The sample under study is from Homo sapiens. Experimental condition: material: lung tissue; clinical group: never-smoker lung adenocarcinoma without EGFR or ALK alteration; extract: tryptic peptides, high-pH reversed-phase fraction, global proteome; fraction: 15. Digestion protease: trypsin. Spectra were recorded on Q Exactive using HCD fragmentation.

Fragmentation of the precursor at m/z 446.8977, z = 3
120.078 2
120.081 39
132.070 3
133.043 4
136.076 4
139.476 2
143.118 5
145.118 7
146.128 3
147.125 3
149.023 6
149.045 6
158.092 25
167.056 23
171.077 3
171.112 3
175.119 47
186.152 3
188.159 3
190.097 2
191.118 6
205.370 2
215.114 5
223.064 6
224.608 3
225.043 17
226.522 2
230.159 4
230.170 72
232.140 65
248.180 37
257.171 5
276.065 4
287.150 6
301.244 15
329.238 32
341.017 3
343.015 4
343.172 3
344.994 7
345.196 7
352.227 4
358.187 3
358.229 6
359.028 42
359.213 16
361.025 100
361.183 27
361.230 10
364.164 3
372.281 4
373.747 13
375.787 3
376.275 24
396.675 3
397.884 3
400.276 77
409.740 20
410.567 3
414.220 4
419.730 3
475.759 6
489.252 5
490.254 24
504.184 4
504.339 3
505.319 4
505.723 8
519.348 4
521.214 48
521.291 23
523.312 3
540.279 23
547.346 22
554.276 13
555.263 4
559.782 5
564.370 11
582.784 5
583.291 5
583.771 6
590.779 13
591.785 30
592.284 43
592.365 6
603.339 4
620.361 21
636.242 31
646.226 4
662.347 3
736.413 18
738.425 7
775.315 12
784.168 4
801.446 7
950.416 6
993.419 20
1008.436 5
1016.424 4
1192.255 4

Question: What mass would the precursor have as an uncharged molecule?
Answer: It comes to 1337.671 Da, via (m/z − 1.00728) × 3.

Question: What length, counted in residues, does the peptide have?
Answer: Its length is 9 residues.

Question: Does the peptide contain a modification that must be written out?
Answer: Yes, a TMT 6/10/11-plex tag on the N-terminus and carbamidomethylation on C6.

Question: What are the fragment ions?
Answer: [(175.119, "y1 +R"), (232.140, "y2 +G"), (361.183, "y3 +E"), (521.214, "y4 +C[+57.0215]"), (636.242, "y5 +D"), (396.675, "y6^2 +R"), (505.723, "y8^2 +AF"), (329.238, "b1 +[+229.1629]-V"), (400.276, "b2 +A"), (547.346, "b3 +F"), (352.227, "b4^2 +R"), (409.740, "b5^2 +D"), (554.276, "b7^2 +C[+57.0215]E"), (582.784, "b8^2 +G"), (158.092, "y1-17"), (215.114, "y2-17"), (343.172, "y3-18"), (504.184, "y4-17"), (775.315, "y6-17"), (993.419, "y8-17"), (801.446, "b5-17"), (301.244, "a1"), (372.281, "a2"), (519.348, "a3"), (276.065, "int(DC[+57.0215])"), (120.081, "imm(F)"), (133.043, "imm(C(cam))"), (230.170, "whole tag"), (583.291, "b8^2 iso1")]

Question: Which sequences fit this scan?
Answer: {"[+229.1629]-VAFRDC[+57.0215]EGR": "very high, 99%"}

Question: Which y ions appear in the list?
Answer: y1, y2, y3, y4, y5, y6 and y8.

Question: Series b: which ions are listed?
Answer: b1, b2, b3, b4, b5, b7 and b8.